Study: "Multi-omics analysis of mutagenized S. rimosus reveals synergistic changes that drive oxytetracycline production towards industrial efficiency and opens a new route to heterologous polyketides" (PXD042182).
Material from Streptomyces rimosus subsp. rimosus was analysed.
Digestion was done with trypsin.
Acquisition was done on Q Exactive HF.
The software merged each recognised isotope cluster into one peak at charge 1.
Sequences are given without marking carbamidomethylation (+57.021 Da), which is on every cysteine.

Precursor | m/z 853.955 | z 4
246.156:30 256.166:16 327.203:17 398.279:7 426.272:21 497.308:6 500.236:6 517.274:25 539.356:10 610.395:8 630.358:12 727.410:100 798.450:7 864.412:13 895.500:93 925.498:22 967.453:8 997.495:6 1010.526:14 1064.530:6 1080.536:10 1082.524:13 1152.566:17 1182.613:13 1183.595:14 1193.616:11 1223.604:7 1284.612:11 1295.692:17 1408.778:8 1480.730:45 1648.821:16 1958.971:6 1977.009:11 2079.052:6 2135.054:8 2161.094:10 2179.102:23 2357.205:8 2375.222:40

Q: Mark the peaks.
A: 246.156 [y2], 517.274 [y5], 630.358 [y6], 727.410 [y7], 798.450 [y8], 895.500 [y9], 1010.526 [y10], 1182.613 [y12], 1295.692 [y13], 1408.778 [y14], 1977.009 [y20], 2179.102 [y22], 2375.222 [y24], 256.166 [b3], 327.203 [b4], 426.272 [b5], 539.356 [b6], 610.395 [b7], 925.498 [b10], 1064.530 [y11-NH3], 2161.094 [y22-H2O], 2357.205 [y24-H2O], 398.279 [a5]

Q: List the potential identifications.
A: ALAAVLAEEGLPVTTGGTDTHLITADPAPLGVDAR
Match confidence: 0.99

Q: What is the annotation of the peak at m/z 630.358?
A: That's y6 at m/z 630.358, in other words the last 6 residues (LGVDAR), charge 1+.